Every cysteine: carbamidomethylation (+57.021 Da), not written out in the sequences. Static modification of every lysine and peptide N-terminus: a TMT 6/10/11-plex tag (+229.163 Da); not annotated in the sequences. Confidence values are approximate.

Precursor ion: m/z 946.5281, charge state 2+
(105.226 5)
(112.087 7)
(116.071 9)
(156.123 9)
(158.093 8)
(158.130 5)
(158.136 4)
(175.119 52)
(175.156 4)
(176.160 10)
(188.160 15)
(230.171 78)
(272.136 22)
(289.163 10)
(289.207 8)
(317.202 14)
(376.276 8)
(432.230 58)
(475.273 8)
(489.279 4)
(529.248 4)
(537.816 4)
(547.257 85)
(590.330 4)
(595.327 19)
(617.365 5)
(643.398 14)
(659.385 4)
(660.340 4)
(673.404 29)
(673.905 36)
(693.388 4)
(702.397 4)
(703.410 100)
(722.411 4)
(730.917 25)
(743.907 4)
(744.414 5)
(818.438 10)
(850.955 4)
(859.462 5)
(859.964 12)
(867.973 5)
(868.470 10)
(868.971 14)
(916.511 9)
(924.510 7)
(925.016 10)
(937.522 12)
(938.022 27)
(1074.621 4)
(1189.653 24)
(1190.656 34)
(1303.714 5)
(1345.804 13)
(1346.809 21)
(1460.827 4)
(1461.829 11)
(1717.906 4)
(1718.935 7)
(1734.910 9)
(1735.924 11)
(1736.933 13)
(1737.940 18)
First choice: SDDLGKDLTTVNR
P(correct): 99%
Theoretical neutral mass: 1891.0417 Da; Cleavages seen: 10 of 12; Organism: Mus musculus; Stretches of unproven order: G5-K6, T10-V11
Peak labels:
(105.226 5) "unassigned"
(112.087 7) "imm. R-NH3"
(116.071 9) "unassigned"
(156.123 9) "unassigned"
(158.093 8) "y1-NH3"
(158.130 5) "unassigned"
(158.136 4) "unassigned"
(175.119 52) "y1"
(175.156 4) "unassigned"
(176.160 10) "unassigned"
(188.160 15) "unassigned"
(230.171 78) "tag ion"
(272.136 22) "y2-NH3"
(289.163 10) "y2"
(289.207 8) "a1"
(317.202 14) "b1"
(376.276 8) "unassigned"
(432.230 58) "b2"
(475.273 8) "unassigned"
(489.279 4) "y4"
(529.248 4) "b3-H2O"
(537.816 4) "b6++"
(547.257 85) "b3"
(590.330 4) "y5"
(595.327 19) "b7++"
(617.365 5) "unassigned"
(643.398 14) "int(DLGK)"
(659.385 4) "unassigned"
(660.340 4) "b4"
(673.404 29) "y10++"
(673.905 36) "y10++ M+1"
(693.388 4) "b9-H2O++"
(702.397 4) "b9++"
(703.410 100) "y6"
(722.411 4) "y11-NH3++"
(730.917 25) "y11++"
(743.907 4) "b10-H2O++"
(744.414 5) "b10-H2O++ M+1"
(818.438 10) "y7"
(850.955 4) "b12-NH3++"
(859.462 5) "unassigned"
(859.964 12) "unassigned"
(867.973 5) "unassigned"
(868.470 10) "unassigned"
(868.971 14) "unassigned"
(916.511 9) "unassigned"
(924.510 7) "unassigned"
(925.016 10) "unassigned"
(937.522 12) "parent-H2O++"
(938.022 27) "parent-NH3++"
(1074.621 4) "b6"
(1189.653 24) "b7"
(1190.656 34) "b7 M+1"
(1303.714 5) "unassigned"
(1345.804 13) "y10"
(1346.809 21) "y10 M+1"
(1460.827 4) "y11"
(1461.829 11) "unassigned"
(1717.906 4) "unassigned"
(1718.935 7) "unassigned"
(1734.910 9) "unassigned"
(1735.924 11) "unassigned"
(1736.933 13) "unassigned"
(1737.940 18) "unassigned"

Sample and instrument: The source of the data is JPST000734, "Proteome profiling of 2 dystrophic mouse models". Sample: Mus musculus. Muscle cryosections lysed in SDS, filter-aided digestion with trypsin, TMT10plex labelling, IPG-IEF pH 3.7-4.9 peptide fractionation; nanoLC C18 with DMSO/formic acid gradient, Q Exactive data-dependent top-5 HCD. Sample details: strain: C57BL/6 background; material: tibialis anterior muscle; health: mixed: healthy and Duchenne muscular dystrophy models; time: 16 weeks of age; multiplexed genotypes: wild type, mdx, mdx52 (3 mice each); fraction: IEF fraction 34. Proteins were digested with trypsin. MS2 spectra: HCD, acquired on Q Exactive.